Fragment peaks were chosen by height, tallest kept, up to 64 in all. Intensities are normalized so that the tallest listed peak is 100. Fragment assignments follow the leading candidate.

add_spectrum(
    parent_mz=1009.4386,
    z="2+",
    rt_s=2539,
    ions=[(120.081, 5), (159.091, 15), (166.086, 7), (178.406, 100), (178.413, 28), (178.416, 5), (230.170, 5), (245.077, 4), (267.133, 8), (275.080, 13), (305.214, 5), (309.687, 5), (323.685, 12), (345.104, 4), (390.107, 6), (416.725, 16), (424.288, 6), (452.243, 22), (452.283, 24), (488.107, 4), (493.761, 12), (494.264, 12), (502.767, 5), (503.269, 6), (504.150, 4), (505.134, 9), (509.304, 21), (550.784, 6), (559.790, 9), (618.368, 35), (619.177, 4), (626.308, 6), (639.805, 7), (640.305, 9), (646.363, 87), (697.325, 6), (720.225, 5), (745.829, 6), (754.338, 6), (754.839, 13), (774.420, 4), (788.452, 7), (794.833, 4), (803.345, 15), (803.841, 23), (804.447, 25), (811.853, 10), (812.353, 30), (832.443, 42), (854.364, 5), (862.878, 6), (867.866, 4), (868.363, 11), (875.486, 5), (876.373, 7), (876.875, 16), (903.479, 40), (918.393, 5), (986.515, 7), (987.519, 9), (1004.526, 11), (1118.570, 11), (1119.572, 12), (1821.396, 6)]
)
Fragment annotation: {"166.086": "y1", "267.133": "y2", "452.283": "b1", "509.304": "b2", "646.363": "b3", "832.443": "b4", "903.479": "b5", "1004.526": "b6", "1118.570": "b7", "559.790": "b7 2+", "639.805": "b8 2+", "754.338": "b10 2+", "811.853": "b11 2+", "876.373": "b12 2+", "986.515": "b6-H2O", "550.784": "b7-H2O 2+", "745.829": "b10-NH3 2+", "803.345": "b11-NH3 2+", "867.866": "b12-NH3 2+", "424.288": "a1", "618.368": "a3", "804.447": "a4", "875.486": "a5", "245.077": "int. DE", "275.080": "int. NC[Carbamidomethyl]", "345.104": "int. NDD", "390.107": "int. C[Carbamidomethyl]ND", "504.150": "int. NC[Carbamidomethyl]ND", "505.134": "int. C[Carbamidomethyl]NDD", "120.081": "immonium F", "159.091": "immonium W", "305.214": "whole tag", "640.305": "b8 2+ iso1", "803.841": "b11-NH3 2+ iso1", "1119.572": "b7 iso1"}
Best match: [TMTpro]-FGHWATNC[Carbamidomethyl]NDDETF
Posterior probability: 99%
Modifications: a TMTpro tag on the N-terminus and carbamidomethylation on C8
Calculated monoisotopic mass: 2016.8597 Da
Error: +1.5 ppm
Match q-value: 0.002
Protein: CAP-Gly domain-containing linker protein 1 (CLIP1, P30622)
Protein's organism: Homo sapiens
Peptide ends: one end was not made by the enzyme

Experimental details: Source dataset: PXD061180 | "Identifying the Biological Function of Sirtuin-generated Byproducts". The sample was taken from Homo sapiens. HCT116 NP-40 lysates treated 30 min with 1 mM metabolite or water, heated 48-58 °C, soluble fraction pooled, SP3 trypsin/LysC digestion, TMTpro labelling, basic RP fractionation (12 fractions), nanoLC-MS/MS on Orbitrap Fusion Lumos, HCD MS2. Recorded for this sample: strain: HCT116; material: cell lysate; extract: soluble fraction after 48-58 °C heat gradient; multiplexed treatments: water control, O-acetyl-ADP-ribose, ADP-ribose, nicotinamide, NAD, AMP (1 mM each). The digest was prepared with trypsin. Measured on Orbitrap Fusion Lumos (HCD).